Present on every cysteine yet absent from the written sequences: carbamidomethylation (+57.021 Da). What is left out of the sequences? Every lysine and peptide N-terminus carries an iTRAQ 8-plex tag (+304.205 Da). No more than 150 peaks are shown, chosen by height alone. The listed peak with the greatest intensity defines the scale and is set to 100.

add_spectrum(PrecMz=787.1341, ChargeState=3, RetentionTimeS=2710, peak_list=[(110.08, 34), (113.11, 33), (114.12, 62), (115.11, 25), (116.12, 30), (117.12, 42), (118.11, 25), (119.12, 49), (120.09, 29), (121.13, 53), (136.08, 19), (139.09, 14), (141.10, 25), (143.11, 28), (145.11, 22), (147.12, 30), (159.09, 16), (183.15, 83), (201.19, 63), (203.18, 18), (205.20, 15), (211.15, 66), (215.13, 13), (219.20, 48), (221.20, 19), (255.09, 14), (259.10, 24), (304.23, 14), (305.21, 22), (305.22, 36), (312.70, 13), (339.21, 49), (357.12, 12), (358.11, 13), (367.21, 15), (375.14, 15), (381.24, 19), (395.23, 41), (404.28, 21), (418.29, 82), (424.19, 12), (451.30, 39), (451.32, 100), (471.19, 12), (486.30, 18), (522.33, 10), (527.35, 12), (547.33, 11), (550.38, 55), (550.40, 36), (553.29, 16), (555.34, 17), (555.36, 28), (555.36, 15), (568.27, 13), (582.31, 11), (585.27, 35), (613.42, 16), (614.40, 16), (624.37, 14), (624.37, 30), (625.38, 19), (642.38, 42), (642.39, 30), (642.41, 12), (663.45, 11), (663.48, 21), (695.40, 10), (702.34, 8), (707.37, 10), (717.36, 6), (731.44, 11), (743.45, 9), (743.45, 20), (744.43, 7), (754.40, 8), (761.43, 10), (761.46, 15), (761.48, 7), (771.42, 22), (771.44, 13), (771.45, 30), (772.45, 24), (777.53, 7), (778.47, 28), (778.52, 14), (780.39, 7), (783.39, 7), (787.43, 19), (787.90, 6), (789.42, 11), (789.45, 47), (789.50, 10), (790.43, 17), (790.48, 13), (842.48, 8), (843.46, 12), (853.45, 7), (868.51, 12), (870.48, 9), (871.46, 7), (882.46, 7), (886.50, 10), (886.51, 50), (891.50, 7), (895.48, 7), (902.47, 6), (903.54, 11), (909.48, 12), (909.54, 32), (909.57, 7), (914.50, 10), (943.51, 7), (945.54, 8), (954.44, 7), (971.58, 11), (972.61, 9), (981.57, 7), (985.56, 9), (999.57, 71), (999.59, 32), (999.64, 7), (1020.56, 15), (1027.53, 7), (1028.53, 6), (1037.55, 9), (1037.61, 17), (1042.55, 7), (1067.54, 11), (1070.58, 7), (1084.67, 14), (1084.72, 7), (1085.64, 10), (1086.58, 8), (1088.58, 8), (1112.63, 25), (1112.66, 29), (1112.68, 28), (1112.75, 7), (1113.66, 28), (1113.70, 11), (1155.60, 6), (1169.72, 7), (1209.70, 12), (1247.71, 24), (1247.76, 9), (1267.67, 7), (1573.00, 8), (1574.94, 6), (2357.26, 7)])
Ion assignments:
| m/z | ion |
|---|---|
| 113.11 | reporter |
| 114.12 | reporter |
| 115.11 | reporter |
| 116.12 | reporter |
| 117.12 | reporter |
| 118.11 | reporter |
| 119.12 | reporter |
| 381.24 | y4-NH3++ |
| 395.23 | b4++ |
| 418.29 | b1 |
| 451.32 | y1 |
| 527.35 | a2 |
| 550.38 | y2 |
| 555.36 | b2 |
| 585.27 | int(PIQMD) |
| 614.40 | a3 |
| 624.37 | y8++ |
| 624.37 | b3-H2O |
| 625.38 | b3-H2O 13C |
| 642.39 | b3 |
| 663.48 | y3 |
| 761.46 | y4-NH3 |
| 771.44 | b4-H2O |
| 789.45 | b4 |
| 868.51 | b5-H2O |
| 886.51 | b5 |
| 909.54 | y5 |
| 971.58 | y14++ |
| 981.57 | b6-H2O |
| 999.59 | b6 |
| 1020.56 | y6-NH3 |
| 1037.61 | y6 |
| 1112.68 | b7 |
| 1209.70 | b8 |
Likeliest peptide: LHSFPLLPIQMDIVK
Confidence: firm, 99%
Other candidates: none
Modifications: only the fixed ones | Monoisotopic mass: 2358.3959 Da | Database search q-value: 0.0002 | Observed mass: 2358.380 Da | Residues the ladder does not order: M11-D12

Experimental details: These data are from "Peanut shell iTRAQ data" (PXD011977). organism=Arachis hypogaea. Experimental condition: run type: fraction series; material: shell; extract: high-pH reversed-phase peptide fraction; itraq channels: mixed treatment conditions. The proteins were cleaved with trypsin. Mass spectrometer: TripleTOF 5600.